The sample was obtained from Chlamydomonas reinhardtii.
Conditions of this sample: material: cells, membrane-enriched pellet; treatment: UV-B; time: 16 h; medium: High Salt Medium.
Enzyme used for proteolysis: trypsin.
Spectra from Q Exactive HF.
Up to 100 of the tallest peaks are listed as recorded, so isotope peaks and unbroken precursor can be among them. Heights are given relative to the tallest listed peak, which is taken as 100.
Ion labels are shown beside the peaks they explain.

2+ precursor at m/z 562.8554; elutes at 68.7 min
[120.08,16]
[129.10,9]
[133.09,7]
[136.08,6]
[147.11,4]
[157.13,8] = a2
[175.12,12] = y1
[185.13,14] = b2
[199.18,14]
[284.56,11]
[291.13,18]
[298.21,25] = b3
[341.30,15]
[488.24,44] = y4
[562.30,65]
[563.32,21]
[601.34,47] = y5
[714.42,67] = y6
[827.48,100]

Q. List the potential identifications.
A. ALLLLLPSER
Confidence: 0.99

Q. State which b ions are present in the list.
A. b2 and b3.